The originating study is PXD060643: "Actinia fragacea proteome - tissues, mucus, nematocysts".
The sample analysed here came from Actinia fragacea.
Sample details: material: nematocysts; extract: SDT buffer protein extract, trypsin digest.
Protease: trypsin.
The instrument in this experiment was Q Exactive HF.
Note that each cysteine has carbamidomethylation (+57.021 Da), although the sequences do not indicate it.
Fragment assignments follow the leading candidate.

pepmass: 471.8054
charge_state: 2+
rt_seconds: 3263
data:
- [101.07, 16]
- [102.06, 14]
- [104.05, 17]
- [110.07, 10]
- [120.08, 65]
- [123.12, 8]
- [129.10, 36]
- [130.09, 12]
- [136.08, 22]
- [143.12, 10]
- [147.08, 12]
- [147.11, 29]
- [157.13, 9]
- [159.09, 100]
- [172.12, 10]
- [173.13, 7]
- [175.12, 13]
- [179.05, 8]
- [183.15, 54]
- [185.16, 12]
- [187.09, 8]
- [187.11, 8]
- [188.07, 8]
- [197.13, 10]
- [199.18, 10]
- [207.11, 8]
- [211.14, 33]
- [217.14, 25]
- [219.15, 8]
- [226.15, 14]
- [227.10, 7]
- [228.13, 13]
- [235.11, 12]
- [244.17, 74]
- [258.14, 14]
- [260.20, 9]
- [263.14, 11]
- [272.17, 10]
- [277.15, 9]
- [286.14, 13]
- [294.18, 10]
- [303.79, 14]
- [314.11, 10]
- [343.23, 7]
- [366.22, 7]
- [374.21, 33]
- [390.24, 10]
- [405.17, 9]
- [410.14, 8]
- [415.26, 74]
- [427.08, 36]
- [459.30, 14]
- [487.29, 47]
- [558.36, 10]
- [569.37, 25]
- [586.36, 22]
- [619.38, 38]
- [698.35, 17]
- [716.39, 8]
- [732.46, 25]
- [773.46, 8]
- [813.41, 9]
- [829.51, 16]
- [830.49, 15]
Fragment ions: y1 +K at 147.11, y2 +P at 244.17, y3 +V at 343.23, y5 +YL at 619.38, y6 +L at 732.46, y7 +P at 829.51, y7^2+ at 415.26, b2 +IP at 211.14, b4 +LY at 487.29, y1-H2O at 129.10, y1-NH3 at 130.09, y2-H2O at 226.15, a2 at 183.15, a4 at 459.30, int PLY at 374.21, int LYL at 390.24, int PLYLV at 586.36, imm Y at 136.08
Matches: {"IPLYLVPK": "99%"}
Chemical formula: C48H79N9O10 | Calculated mass: 941.5950 Da | Share of listed intensity explained: 45% | Bond coverage: 7 of 7 | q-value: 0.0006 | Stretches of unproven order: none